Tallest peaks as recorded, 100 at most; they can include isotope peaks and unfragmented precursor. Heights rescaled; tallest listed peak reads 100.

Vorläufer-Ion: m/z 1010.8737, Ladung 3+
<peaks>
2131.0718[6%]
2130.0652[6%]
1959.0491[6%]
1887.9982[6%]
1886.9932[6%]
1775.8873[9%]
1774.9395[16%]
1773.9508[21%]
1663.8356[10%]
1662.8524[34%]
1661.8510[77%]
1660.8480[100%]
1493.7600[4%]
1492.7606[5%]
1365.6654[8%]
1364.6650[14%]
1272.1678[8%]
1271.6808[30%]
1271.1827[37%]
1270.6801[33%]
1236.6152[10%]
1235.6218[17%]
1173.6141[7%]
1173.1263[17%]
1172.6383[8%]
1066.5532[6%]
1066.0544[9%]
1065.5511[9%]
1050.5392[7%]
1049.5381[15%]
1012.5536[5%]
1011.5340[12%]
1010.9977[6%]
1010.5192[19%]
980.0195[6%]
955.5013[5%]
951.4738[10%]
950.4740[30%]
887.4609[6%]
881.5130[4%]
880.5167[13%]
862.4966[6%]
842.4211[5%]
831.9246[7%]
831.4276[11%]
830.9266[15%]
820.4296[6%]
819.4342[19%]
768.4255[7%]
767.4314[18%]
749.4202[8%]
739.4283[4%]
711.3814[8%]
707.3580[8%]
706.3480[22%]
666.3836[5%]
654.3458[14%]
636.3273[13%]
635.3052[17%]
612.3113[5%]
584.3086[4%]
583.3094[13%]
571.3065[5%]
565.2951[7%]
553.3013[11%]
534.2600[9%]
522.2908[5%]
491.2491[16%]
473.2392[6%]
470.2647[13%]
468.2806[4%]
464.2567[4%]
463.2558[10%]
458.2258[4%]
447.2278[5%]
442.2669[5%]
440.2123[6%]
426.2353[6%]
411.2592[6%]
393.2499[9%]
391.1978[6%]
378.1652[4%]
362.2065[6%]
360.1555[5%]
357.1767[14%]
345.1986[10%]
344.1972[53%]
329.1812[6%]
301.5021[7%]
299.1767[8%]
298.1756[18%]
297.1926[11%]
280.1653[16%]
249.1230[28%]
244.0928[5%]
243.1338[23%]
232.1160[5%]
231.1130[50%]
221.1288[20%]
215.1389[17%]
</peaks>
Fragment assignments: 447.2278 (y4), 534.2600 (y5 +S), 635.3052 (y6 +T), 706.3480 (y7 +A), 819.4342 (y8 +L), 950.4740 (y9 +M), 1049.5381 (y10 +V), 1235.6218 (y11 +W), 1364.6650 (y12 +E), 1492.7606 (y13 +K), 1660.8480 (y15 +PA), 830.9266 (y15++), 1773.9508 (y16 +I), 887.4609 (y16++), 1886.9932 (y17 +I), 2130.0652 (y20 +GDA), 1065.5511 (y20++), 1172.6383 (y22++ +TI), 1270.6801 (y24++ +PV), 249.1230 (b2 +FT), 362.2065 (b3 +L), 491.2491 (b4 +E), 231.1130 (b2-H2O), 344.1972 (b3-H2O), 473.2392 (b4-H2O), 221.1288 (a2), 463.2558 (a4), 215.1389 (int. TL), 243.1338 (int. LE), 244.0928 (int. GDA), 280.1653 (int. PVT-H2O), 297.1926 (int. PAK), 298.1756 (int. PVT), 329.1812 (int. AKE), 357.1767 (int. IGDA), 411.2592 (int. PVTI), 426.2353 (int. PAKE), 468.2806 (int. PVTIG), 583.3094 (int. PVTIGD), 612.3113 (int. PAKEW), 711.3814 (int. PAKEWV), 232.1160 (b2-H2O isotope), 299.1767 (int. PVT isotope), 345.1986 (b3-H2O isotope), 464.2567 (a4 isotope), 584.3086 (int. PVTIGD isotope), 707.3580 (y7 isotope), 831.4276 (y15++ isotope), 831.9246 (y15++ 2nd isotope), 951.4738 (y9 isotope), 1050.5392 (y10 isotope), 1066.0544 (y20++ isotope), 1066.5532 (y20++ 2nd isotope), 1236.6152 (y11 isotope), 1271.1827 (y24++ isotope), 1271.6808 (y24++ 2nd isotope), 1365.6654 (y12 isotope), 1493.7600 (y13 isotope), 1661.8510 (y15 isotope), 1662.8524 (y15 2nd isotope), 1774.9395 (y16 isotope), 1887.9982 (y17 isotope), 2131.0718 (y20 isotope)
ID: FTLEPVTIGDAIIPAKEWVMLATSSANR (confidence 0.99)
Molecular formula: C137H220N34O41S | Monoisotopic mass: 3029.5896 Da | Precursor mass error: +3.2 ppm | Matched intensity: 77% | Protein's organism: Streptomyces peucetius

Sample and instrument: The sample was taken from Streptomyces peucetius subsp. caesius. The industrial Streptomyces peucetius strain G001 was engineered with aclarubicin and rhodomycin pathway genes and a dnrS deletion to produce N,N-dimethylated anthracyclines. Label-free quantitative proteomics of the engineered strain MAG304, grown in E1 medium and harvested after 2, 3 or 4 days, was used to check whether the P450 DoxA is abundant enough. The enzyme used for digestion was trypsin. Tandem mass spectra were obtained on Q Exactive HF by means of HCD fragmentation.